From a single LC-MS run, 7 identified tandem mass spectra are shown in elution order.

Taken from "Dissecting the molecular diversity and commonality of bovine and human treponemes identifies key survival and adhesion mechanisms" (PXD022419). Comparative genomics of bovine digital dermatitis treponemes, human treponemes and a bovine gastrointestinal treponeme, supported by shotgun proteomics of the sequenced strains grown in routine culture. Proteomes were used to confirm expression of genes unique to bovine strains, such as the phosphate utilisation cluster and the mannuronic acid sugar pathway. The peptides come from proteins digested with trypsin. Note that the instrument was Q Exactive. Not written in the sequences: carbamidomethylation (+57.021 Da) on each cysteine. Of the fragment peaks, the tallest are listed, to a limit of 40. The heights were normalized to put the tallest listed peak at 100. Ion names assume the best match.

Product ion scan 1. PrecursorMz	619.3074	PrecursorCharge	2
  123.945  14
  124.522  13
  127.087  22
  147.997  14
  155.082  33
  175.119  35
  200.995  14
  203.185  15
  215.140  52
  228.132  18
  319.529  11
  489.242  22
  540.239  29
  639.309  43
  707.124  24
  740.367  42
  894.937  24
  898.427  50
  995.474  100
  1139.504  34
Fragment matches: 175.119 is y1, 540.239 is y4, 639.309 is y5, 740.367 is y6, 898.427 is y8, 995.474 is y9, 489.242 is y9-18(2+), 215.140 is a2, 127.087 is int(PG-28), 155.082 is int(PG)
Top hit: IEPGTTVSYDR, 99%

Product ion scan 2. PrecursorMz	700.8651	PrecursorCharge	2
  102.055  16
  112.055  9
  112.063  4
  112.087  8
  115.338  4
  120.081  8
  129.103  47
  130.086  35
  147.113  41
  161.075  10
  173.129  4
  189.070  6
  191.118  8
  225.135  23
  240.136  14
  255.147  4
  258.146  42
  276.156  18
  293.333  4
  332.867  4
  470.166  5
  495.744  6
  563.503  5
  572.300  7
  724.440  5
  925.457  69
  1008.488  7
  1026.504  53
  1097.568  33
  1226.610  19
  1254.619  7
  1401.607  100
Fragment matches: 147.113 is y1, 276.156 is y2, 189.070 is b2, 925.457 is b9, 1026.504 is b10, 1254.619 is b12, 129.103 is y1-18, 130.086 is y1-17, 258.146 is y2-18, 1008.488 is b10-18, 161.075 is a2, 102.055 is Imm-E, 112.087 is Imm-R-17
Top hit: GMTGPRPLDTVEK, 90%

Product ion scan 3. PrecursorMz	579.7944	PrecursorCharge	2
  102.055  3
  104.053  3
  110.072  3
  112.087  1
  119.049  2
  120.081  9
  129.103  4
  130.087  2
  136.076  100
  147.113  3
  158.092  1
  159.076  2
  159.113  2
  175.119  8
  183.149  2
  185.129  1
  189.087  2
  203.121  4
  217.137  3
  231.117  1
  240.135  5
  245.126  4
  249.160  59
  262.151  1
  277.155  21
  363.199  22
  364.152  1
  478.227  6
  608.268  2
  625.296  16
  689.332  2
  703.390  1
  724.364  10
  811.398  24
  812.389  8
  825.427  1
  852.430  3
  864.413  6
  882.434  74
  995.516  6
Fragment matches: 175.119 is y1, 262.151 is y2, 363.199 is y3, 478.227 is y4, 625.296 is y5, 724.364 is y6, 811.398 is y7, 882.434 is y8, 995.516 is y9, 277.155 is b2, 158.092 is y1-17, 245.126 is y2-17, 608.268 is y5-17, 249.160 is a2, 159.076 is int(AS), 185.129 is int(LA), 189.087 is int(TS), 364.152 is int(FDT), 112.087 is Imm-R-17, 120.081 is Imm-F, 136.076 is Imm-Y
Top hit: YLASVFDTSR, 99%

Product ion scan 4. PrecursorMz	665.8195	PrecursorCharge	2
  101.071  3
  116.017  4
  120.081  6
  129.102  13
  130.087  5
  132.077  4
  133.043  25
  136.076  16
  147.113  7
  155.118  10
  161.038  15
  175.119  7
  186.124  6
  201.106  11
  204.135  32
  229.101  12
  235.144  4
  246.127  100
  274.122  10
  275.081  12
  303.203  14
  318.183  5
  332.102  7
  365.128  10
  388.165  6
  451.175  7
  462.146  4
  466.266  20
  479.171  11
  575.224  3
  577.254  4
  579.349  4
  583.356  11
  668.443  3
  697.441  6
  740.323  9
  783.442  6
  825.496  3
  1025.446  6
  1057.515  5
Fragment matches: 147.113 is y1, 204.135 is y2, 303.203 is y3, 466.266 is y4, 579.349 is y5, 783.442 is y7, 1057.515 is y9, 274.122 is b2, 388.165 is b3, 129.102 is y1-18, 130.087 is y1-17, 186.124 is y2-18, 133.043 is a1, 246.127 is a2, 275.081 is int(NC), 318.183 is int(GFI), 332.102 is int(NCG), 365.128 is int(CGF), 479.171 is int(NCGF), 120.081 is Imm-F, 136.076 is Imm-Y
Top hit: CINCGFIYVGK, 99%

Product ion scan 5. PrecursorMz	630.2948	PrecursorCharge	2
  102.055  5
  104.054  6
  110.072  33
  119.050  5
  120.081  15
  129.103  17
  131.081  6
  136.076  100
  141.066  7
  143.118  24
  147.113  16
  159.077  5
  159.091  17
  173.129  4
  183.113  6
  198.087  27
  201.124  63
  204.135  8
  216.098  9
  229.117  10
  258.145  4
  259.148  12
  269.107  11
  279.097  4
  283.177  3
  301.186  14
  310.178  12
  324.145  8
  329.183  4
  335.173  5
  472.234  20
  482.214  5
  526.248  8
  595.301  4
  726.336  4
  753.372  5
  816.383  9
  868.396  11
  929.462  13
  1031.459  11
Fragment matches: 147.113 is y1, 310.178 is y2, 526.248 is y4, 753.372 is y6, 868.396 is y7, 1031.459 is y8, 229.117 is b2, 129.103 is y1-18, 201.124 is a2, 279.097 is int(YD), 102.055 is Imm-E, 136.076 is Imm-Y
Top hit: DLYDLNSEYK, 99%
Further peaks fit a co-eluting peptide: ASGILSAWHMGK, charge 2, m/z 629.33; its peaks: 159.077 is b2, 204.135 is y2, 216.098 is b3, 335.173 is y3, 472.234 is y4, 816.383 is y7, 929.462 is y8

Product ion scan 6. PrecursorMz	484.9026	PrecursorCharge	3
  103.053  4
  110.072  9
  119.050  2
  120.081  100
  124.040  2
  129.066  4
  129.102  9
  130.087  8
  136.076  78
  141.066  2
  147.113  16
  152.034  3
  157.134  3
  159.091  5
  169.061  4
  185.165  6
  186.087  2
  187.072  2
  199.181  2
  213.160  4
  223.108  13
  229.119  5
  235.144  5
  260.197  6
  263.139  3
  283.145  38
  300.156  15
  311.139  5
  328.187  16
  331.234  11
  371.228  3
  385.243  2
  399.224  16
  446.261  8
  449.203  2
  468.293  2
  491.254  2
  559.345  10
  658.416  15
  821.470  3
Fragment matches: 147.113 is y1, 331.234 is y3, 468.293 is y4, 186.087 is b2, 129.102 is y1-18, 130.087 is y1-17, 169.061 is b2-17, 110.072 is Imm-H, 120.081 is Imm-F, 136.076 is Imm-Y, 159.091 is Imm-W
Top hit: GQSYTDWFHLAK, 90%

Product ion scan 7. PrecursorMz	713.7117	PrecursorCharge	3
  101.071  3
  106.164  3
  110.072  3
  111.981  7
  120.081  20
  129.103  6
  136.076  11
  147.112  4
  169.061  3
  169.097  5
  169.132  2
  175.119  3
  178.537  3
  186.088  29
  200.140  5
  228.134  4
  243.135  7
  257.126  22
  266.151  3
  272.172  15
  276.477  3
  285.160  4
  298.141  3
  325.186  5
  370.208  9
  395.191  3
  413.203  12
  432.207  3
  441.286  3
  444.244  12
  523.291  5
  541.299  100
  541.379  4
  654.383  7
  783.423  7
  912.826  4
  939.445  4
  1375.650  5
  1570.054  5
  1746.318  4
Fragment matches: 147.112 is y1, 444.244 is y4, 541.299 is y5, 654.383 is y6, 783.423 is y7, 186.088 is b2, 257.126 is b3, 370.208 is b4, 129.103 is y1-18, 523.291 is y5-18, 169.061 is b2-17, 169.097 is int(PA), 243.135 is int(IE), 266.151 is int(PPA), 298.141 is int(PAE), 395.191 is int(PPAE)
Top hit: ANALVSTGDVSDLIELPPAEK, 90%